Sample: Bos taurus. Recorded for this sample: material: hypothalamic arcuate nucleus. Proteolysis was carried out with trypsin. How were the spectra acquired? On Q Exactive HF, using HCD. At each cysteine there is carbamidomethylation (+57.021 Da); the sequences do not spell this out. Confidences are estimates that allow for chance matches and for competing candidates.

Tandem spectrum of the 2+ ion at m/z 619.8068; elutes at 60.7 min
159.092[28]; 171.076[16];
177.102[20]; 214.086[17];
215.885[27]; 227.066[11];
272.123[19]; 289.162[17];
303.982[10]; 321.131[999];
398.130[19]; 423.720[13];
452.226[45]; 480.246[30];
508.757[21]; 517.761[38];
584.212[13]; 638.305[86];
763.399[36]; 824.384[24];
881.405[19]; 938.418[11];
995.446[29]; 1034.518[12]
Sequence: LMLNEASGFEK (90%)
Modifications: none | Chemical formula: C54H87N13O18S | Calculated monoisotopic mass: 1237.6013 Da | Backbone bonds with an ion: 3 of 10 | Protein: DNA excision repair protein ERCC-6 (ERCC6, E1BFL2) | Species: Bos taurus
Ions assigned: y4 = 480.25; y6 = 638.31; y8 = 881.41